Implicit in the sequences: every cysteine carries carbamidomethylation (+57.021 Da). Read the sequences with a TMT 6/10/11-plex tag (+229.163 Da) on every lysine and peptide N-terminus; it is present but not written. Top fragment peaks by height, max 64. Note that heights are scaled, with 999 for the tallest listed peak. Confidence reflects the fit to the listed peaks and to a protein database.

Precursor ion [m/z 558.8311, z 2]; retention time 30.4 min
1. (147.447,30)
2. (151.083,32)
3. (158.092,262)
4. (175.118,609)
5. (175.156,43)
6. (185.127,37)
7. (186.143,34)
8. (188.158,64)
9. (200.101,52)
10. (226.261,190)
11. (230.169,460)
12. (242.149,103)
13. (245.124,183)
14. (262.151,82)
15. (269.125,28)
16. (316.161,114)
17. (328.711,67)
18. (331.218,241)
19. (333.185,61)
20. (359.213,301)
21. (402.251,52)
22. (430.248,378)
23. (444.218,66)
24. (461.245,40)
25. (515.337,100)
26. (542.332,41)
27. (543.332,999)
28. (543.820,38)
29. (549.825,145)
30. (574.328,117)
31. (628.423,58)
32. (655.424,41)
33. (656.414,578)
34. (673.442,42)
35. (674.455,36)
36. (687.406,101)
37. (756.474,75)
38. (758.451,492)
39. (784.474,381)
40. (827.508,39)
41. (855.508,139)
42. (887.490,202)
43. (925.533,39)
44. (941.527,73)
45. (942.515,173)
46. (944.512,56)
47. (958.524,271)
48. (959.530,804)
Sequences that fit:
  EALLQASR (0.99)
Elemental formula: C45[13C]4H86N13[15N]O15 | Precursor mass error: -2.3 ppm | Share of listed intensity explained: 73% | Bond coverage: 7 of 7 | Taxon: Homo sapiens | Measured neutral mass: 1115.648 Da | Order not fixed by the main ion series: none
Labelled peaks:
1. (147.447,30) = unknown
2. (151.083,32) = unknown
3. (158.092,262) = y1-NH3
4. (175.118,609) = y1
5. (175.156,43) = unknown
6. (185.127,37) = int. AL
7. (186.143,34) = unknown
8. (188.158,64) = unknown
9. (200.101,52) = int. QA
10. (226.261,190) = unknown
11. (230.169,460) = cleaved tag
12. (242.149,103) = int. LQ
13. (245.124,183) = y2-NH3
14. (262.151,82) = y2
15. (269.125,28) = unknown
16. (316.161,114) = y3-NH3
17. (328.711,67) = unknown
18. (331.218,241) = a1
19. (333.185,61) = y3
20. (359.213,301) = b1
21. (402.251,52) = a2
22. (430.248,378) = b2
23. (444.218,66) = y4-NH3
24. (461.245,40) = y4
25. (515.337,100) = a3
26. (542.332,41) = unknown
27. (543.332,999) = b3
28. (543.820,38) = unknown
29. (549.825,145) = prec-H2O++
30. (574.328,117) = y5
31. (628.423,58) = a4
32. (655.424,41) = unknown
33. (656.414,578) = b4
34. (673.442,42) = unknown
35. (674.455,36) = unknown
36. (687.406,101) = y6
37. (756.474,75) = a5
38. (758.451,492) = y7
39. (784.474,381) = b5
40. (827.508,39) = unknown
41. (855.508,139) = b6
42. (887.490,202) = unknown
43. (925.533,39) = unknown
44. (941.527,73) = unknown
45. (942.515,173) = unknown
46. (944.512,56) = unknown
47. (958.524,271) = unknown
48. (959.530,804) = unknown

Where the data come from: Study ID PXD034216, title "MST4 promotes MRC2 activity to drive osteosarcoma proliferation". The sample was sourced from Homo sapiens. Recorded for this sample: strain: SaOS-2; material: osteosarcoma cells; tmt mix: MST4 overexpression and empty vector control, three replicates each. The sample was digested using trypsin. Instrument: Orbitrap Fusion (fragmentation by HCD).